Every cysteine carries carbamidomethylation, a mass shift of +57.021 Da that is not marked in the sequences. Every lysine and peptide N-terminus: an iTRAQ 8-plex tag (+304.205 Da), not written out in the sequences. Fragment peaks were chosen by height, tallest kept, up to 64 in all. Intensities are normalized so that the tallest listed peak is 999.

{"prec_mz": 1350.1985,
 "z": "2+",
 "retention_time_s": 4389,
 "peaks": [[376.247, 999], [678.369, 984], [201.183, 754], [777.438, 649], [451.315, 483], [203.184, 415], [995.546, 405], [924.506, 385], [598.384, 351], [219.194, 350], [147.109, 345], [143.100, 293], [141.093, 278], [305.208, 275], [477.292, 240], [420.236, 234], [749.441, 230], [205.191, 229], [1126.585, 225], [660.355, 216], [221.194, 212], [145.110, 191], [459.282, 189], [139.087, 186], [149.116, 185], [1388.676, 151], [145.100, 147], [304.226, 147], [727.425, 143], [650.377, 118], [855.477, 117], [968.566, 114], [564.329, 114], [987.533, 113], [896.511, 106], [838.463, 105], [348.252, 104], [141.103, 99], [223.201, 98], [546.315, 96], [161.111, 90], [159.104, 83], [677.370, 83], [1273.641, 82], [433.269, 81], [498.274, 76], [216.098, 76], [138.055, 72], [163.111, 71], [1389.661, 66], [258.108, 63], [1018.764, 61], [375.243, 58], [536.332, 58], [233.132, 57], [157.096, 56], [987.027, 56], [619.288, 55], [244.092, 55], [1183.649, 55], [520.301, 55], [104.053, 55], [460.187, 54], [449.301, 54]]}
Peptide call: ATSNVFAMFDQSQIQEFK
Estimated confidence: secure
Mods: only the fixed ones
Elemental formula: C107[13C]14H187N29[15N]2O36S
Theoretical neutral mass: 2698.3886 Da
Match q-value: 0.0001
Measured neutral mass: 2698.382 Da
Residues whose order the peaks leave open: S12-Q13
Explained peaks: 376.25 [b1], 678.37 [b4], 777.44 [b5], 451.32 [y1], 995.55 [b7], 924.51 [b6], 598.38 [y2], 477.29 [b2], 749.44 [a5], 1126.59 [b8], 660.36 [b4-H2O], 459.28 [b2-H2O], 1388.68 [b10], 727.43 [y3], 650.38 [a4], 855.48 [y4], 968.57 [y5], 564.33 [b3], 896.51 [a6], 838.46 [y4-NH3], 348.25 [a1], 546.32 [b3-H2O], 1273.64 [b9], 216.10 [QS internal], 258.11 [QE internal], 536.33 [a3], 244.09 [DQ internal], 1183.65 [y7], 104.05 [imm. M], 449.30 [a2]

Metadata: Species sampled: Homo sapiens. The proteins were cleaved with trypsin. Tandem mass spectra were obtained on Q Exactive.